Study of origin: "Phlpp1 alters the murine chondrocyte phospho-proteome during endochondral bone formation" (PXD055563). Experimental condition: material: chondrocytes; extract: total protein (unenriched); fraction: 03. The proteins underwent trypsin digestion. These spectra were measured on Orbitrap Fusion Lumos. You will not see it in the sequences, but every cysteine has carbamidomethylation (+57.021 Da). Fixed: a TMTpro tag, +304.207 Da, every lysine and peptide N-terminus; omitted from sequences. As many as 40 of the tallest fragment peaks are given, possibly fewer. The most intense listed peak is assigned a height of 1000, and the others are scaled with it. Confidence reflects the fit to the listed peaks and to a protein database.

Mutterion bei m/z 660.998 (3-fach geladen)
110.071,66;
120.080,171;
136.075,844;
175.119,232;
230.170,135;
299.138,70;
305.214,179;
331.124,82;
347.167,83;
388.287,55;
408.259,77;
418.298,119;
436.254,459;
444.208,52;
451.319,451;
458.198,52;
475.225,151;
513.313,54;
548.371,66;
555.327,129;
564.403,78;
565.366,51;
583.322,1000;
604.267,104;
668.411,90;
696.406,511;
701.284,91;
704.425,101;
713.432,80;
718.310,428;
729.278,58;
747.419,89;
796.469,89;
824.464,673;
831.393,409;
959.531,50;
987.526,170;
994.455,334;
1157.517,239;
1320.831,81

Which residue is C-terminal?
Residue: arginine (R).

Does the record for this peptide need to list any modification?
No modification to report.

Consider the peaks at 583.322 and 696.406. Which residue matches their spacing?
The spacing of 113.084 matches leucine or isoleucine (L/I), whose residue mass is 113.084.

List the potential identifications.
MFLQYYLNEQGDR
Reliability: 0.99

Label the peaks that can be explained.
imm. F (120.080), imm. Y (136.075), y1 (175.119), tag ion (305.214), y3 (347.167), a1 (408.259), b1 (436.254), y4-NH3 (458.198), y4 (475.225), a2 (555.327), b2 (583.322), y5 (604.267), a3 (668.411), b3 (696.406), y6-NH3 (701.284), y6 (718.310), a4 (796.469), b4 (824.464), y7 (831.393), a5 (959.531), b5 (987.526), y8 (994.455), y9 (1157.517)

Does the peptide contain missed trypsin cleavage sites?
No.